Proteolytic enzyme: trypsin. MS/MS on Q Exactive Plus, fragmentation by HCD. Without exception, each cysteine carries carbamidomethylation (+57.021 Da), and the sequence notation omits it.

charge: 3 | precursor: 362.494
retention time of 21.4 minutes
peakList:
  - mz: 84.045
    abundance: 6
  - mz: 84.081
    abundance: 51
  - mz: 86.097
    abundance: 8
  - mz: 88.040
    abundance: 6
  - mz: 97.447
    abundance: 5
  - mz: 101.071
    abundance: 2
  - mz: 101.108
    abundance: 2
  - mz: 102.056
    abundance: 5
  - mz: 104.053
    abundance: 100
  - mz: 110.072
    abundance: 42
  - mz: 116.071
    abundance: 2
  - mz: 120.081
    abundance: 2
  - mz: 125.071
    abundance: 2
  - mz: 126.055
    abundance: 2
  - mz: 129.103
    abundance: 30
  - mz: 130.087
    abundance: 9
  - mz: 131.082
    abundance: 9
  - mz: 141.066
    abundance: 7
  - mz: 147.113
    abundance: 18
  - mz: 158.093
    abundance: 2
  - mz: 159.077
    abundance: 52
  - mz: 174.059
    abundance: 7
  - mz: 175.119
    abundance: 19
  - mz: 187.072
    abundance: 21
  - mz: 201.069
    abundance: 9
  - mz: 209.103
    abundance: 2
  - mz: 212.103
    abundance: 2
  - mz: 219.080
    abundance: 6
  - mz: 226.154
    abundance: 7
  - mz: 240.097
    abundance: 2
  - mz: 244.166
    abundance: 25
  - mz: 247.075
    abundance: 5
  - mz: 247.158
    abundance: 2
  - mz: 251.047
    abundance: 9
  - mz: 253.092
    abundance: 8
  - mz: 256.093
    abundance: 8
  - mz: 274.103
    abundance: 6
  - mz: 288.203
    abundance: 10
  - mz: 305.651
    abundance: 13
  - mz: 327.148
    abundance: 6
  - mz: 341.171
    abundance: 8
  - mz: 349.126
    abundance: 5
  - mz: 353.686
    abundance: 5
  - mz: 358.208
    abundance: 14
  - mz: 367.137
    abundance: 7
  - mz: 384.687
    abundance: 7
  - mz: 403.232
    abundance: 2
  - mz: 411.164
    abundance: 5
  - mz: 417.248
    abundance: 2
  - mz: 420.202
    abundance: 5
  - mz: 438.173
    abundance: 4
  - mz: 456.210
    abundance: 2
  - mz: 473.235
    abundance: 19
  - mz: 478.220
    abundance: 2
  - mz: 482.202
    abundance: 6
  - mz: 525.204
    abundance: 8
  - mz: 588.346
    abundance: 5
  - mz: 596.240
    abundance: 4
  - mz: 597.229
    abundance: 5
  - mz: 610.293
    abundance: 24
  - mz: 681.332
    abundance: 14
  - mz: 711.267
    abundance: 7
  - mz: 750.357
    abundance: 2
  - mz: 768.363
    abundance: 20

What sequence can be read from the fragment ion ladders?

The precursor at m/z 362.494, charge 3+, has a neutral mass of 1084.460 Da.

y ions: C-terminus first, starting mass water plus a proton (19.018):
y1 147.113: +128.095 = K
y2 244.166: +97.053 = P
y3 358.208: +114.042 = N
y4 473.235: +115.027 = D
y5 610.293: +137.058 = H
y6 681.332: +71.039 = A
y7 768.363: +87.031 = S
From: last y ion; to: whole peptide (MH+); difference: 317.10 = maybe M + W; order not shown

That gives <317.10>SAHDNPK; these steps do not settle the rest.

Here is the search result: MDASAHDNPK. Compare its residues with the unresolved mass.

Gap 317.10 -> MDA (317.105)
The peptide's calculated mass is 1084.461 Da.

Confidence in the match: near certain
What each peak is: y1 147.113, y2 244.166, y3 358.208, y4 473.235, y5 610.293, y5(2+) 305.651, y6 681.332, y6(2+) 341.171, y7 768.363, y7(2+) 384.687, y8(2+) 420.202, b2 247.075, y1-18 129.103, y1-17 130.087, y2-18 226.154, y4-17 456.210, y7-18 750.357, a2 219.080, int. AS-28 131.082, int. AS-18 141.066, int. AS 159.077, int. DA 187.072, int. AH 209.103, int. NP 212.103, int. HD 253.092, int. DAS-18 256.093, int. DAS 274.103, int. HDN 367.137, int. SAHD 411.164, int. AHDN 438.173, immonium K-17 84.081, immonium D 88.040, immonium K 101.108, immonium M 104.053, immonium H 110.072